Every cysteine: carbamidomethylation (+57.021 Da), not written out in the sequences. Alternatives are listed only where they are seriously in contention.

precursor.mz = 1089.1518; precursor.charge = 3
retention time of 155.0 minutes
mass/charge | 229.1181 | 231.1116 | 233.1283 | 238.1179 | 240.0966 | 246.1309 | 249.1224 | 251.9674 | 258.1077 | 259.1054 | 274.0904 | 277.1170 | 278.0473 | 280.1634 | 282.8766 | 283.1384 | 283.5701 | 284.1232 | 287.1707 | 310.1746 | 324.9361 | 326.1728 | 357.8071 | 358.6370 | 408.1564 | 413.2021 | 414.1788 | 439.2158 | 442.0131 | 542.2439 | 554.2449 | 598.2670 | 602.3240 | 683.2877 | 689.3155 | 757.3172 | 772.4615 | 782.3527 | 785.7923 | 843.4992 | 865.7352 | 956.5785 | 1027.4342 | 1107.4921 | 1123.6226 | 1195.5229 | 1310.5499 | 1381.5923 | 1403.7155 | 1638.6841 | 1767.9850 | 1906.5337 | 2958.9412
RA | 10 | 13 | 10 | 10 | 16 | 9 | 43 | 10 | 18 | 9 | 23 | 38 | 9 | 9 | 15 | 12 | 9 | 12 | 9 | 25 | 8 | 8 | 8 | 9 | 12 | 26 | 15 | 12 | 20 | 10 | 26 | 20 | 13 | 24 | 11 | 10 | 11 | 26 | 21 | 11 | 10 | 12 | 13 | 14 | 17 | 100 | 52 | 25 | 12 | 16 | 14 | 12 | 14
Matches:
#1 EFMPSLDEFFAEAIEQADPANMVEDEYK (highly likely)
Mods: none
Error: +5.5 ppm
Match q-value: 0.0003
Protein match: THO complex 1 (THOC1, A0A671Y1A4)
Residues: 496-523
Organism: Sparus aurata
Measured neutral mass: 3264.434 Da
Fragment annotation: 1195.5229: y10+; 1310.5499: y11+; 249.1224: a2+; 277.1170: b2+; 782.3527: y6+; 413.2021: int(PSLD); 554.2449: y4+; 310.1746: y2+; 1381.5923: y12+; 683.2877: y5+; 598.2670: y10++; 258.1077: int(EQ); 1638.6841: y14+; 240.0966: int(EQ-H2O); 414.1788: int(PANM); 1027.4342: y8+; 408.1564: b3+; 283.1384: int(PAN); 284.1232: int(ADP); 439.2158: y3+; 689.3155: int(PSLDEF); 542.2439: int(PSLDE); 229.1181: int(LD); 259.1054: b2-H2O+

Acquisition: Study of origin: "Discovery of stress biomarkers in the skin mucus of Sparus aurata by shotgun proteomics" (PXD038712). The sample was taken from Sparus aurata. Recorded for this sample: material: skin mucus; treatment: hypoxia. Digestion was done with trypsin. The spectra were recorded on Q Exactive.